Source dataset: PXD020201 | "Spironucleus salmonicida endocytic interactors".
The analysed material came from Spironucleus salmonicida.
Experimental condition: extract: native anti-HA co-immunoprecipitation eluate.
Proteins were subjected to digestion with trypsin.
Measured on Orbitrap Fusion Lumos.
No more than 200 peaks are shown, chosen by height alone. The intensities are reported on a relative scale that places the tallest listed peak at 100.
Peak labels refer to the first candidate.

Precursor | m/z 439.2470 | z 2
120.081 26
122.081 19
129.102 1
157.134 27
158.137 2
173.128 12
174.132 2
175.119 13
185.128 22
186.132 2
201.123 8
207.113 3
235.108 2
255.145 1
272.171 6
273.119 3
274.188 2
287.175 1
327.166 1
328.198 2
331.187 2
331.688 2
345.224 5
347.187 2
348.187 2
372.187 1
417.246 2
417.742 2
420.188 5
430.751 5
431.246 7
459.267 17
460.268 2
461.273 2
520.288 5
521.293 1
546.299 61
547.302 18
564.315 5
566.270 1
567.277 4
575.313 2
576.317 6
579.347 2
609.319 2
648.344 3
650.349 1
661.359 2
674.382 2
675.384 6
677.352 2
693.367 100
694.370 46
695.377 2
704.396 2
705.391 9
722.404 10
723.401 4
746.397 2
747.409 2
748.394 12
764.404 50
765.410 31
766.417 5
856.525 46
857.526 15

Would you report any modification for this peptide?
No, none to report.

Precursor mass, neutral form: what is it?
M = (m/z − 1.00728) × 2 = 876.479 Da.

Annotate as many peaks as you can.
y1	175.119
y2	274.188
y3	345.224
y4	459.267
y5	546.299
y6	693.367
y6++	347.187
y7	764.404
b2	185.128
y3-NH3	328.198
y7-H2O	746.397
a2	157.134
int FS-CO	207.113
int FS	235.108
int SNA	273.119
int SNAV	372.187
int AFSN	420.188
immonium F	120.081
a2 M+1	158.137
b2 M+1	186.132
y4 M+1	460.268
y5 M+1	547.302
y6 M+1	694.370
y6 M+2	695.377
y7 M+1	765.410
y7 M+2	766.417

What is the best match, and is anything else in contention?
LAFSNAVR
Assignment confidence: 99%
Other contenders: -

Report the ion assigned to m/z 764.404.
The m/z 764.404 peak is y7, meaning the last 7 residues (AFSNAVR), charge 1+.

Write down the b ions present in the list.
b2.

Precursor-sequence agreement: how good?
A theoretical m/z of 439.2482 puts the error at -2.6 ppm.